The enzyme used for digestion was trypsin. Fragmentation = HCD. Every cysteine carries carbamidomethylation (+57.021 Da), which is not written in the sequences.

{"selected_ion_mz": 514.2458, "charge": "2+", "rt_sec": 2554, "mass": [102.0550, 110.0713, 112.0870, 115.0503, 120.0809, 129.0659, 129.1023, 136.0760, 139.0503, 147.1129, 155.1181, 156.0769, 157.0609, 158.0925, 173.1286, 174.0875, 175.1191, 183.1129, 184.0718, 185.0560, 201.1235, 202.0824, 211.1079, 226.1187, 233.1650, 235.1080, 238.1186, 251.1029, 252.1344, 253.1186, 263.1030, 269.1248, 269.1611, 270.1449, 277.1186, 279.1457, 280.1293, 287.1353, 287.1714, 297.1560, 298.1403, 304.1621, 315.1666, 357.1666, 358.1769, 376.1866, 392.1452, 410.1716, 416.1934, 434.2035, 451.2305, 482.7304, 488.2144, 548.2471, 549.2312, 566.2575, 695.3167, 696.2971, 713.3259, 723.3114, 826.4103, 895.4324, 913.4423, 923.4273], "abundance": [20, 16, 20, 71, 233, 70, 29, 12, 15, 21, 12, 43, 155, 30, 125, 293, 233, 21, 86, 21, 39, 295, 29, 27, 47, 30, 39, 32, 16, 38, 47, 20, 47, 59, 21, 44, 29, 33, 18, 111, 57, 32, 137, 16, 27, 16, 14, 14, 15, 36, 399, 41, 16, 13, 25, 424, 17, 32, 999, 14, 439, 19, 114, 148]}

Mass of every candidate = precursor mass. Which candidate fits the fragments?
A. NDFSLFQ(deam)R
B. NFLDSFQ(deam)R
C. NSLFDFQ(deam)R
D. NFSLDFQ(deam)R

It's C: NSLFDFQ(deam)R.

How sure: 0.99
Fragment assignments:
| m/z | ion |
|---|---|
| 175.1191 | y1 |
| 304.1621 | y2 |
| 451.2305 | y3 |
| 566.2575 | y4 |
| 713.3259 | y5 |
| 357.1666 | y5 2+ |
| 826.4103 | y6 |
| 913.4423 | y7 |
| 202.0824 | b2 |
| 315.1666 | b3 |
| 158.0925 | y1-NH3 |
| 287.1353 | y2-NH3 |
| 434.2035 | y3-NH3 |
| 548.2471 | y4-H2O |
| 549.2312 | y4-NH3 |
| 695.3167 | y5-H2O |
| 696.2971 | y5-NH3 |
| 895.4324 | y7-H2O |
| 184.0718 | b2-H2O |
| 185.0560 | b2-NH3 |
| 297.1560 | b3-H2O |
| 298.1403 | b3-NH3 |
| 174.0875 | a2 |
| 287.1714 | a3 |
| 173.1286 | internal-SL-CO |
| 183.1129 | internal-SL-H2O |
| 201.1235 | internal-SL |
| 235.1080 | internal-FD-CO |
| 263.1030 | internal-FD |
| 277.1186 | internal-FQ(deam) |
| 376.1866 | internal-LFD |
| 392.1452 | internal-DFQ(deam) |
| 410.1716 | internal-FDF |
| 112.0870 | Imm-R-NH3 |
| 120.0809 | Imm-F |